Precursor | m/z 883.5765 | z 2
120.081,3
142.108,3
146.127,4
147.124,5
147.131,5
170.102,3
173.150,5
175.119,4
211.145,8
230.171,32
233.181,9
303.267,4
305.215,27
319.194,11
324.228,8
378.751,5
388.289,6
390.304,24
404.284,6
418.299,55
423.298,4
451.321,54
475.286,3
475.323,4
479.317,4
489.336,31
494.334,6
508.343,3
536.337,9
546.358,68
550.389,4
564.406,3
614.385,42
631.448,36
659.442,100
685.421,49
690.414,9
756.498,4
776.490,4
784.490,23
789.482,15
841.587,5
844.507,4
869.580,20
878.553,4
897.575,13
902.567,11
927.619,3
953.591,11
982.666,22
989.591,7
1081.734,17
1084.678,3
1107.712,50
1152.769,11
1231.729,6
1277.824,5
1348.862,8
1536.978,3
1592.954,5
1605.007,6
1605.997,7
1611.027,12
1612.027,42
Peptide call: (tmtpro)-LAGLPLLVAYK(tmtpro)
Chance of being right: 99%
Precursor error: +1.2 ppm; Bond coverage: 10 of 10; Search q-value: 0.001; Protein match: Eukaryotic translation initiation factor 5B (EIF5B, O60841); Specificity: one end was not made by the enzyme
Peak assignments: 211.145 [int(LP)], 305.215 [whole tag], 324.228 [int(LPL)], 390.304 [a1], 418.299 [b1], 423.298 [int(PLLV)], 451.321 [y1], 489.336 [b2], 494.334 [int(PLLVA)], 546.358 [b3], 614.385 [y2], 631.448 [a4], 659.442 [b4], 685.421 [y3], 756.498 [b5], 784.490 [y4], 841.587 [a6], 869.580 [b6], 897.575 [y5], 982.666 [b7], 1081.734 [b8], 1107.712 [y7], 1152.769 [b9], 1277.824 [y9], 1348.862 [y10]

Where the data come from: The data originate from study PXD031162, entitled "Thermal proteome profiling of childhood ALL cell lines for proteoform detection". Organism: Homo sapiens. Cells heated 3 min at 8 temperatures (41–63 °C), freeze-thaw lysis, soluble fraction digested with Lys-C/trypsin, TMTpro 16-plex labeled (two cell lines per set), HiRIEF fractionation (pI 3-10), nanoLC C18 on Q Exactive HF, DDA top5 HCD. Experimental condition: material: cells; health: childhood B cell precursor acute lymphoblastic leukemia; extract: soluble protein after heat treatment; fraction: 56. The digestion used trypsin. Spectra were recorded on Q Exactive HF using HCD fragmentation.